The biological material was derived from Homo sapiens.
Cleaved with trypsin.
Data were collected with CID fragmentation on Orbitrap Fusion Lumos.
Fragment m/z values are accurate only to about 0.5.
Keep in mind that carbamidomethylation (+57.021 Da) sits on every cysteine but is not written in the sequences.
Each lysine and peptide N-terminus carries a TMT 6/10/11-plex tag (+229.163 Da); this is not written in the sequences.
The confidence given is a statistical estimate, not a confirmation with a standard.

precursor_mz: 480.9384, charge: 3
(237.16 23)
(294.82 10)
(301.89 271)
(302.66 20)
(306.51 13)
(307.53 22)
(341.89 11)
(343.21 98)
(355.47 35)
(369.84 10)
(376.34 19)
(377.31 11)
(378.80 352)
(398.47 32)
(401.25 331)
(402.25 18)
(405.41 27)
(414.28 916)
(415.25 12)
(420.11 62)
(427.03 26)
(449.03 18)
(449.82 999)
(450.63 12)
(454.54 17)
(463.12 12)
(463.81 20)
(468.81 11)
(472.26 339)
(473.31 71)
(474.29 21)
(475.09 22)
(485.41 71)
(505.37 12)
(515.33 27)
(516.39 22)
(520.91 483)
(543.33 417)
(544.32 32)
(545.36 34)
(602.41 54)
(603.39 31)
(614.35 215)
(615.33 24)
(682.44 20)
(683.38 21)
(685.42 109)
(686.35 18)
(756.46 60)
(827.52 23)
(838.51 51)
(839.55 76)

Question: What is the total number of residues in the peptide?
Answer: Length: 13 residues.

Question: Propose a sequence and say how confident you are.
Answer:
1. AALEAAAAAAPER 0.99

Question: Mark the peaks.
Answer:
401.25 → y3
472.26 → y4
543.33 → y5
343.21 → y7(2+)
449.82 → b8(2+)
520.91 → b10(2+)
378.80 → y8(2+) or b6(2+)
414.28 → y9(2+) or b7(2+)
614.35 → y6 or b4
685.42 → y7 or b5
402.25 → y3 isotope
473.31 → y4 isotope
544.32 → y5 isotope

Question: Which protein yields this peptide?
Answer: E3 ubiquitin-protein ligase ZNF598 (ZNF598, Q86UK7), residues 12 to 24.

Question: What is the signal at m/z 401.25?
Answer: The signal at m/z 401.25 is annotated y3: the last 3 residues (PER), charge 1+.

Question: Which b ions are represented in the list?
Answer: b8 and b10.

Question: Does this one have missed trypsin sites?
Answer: None.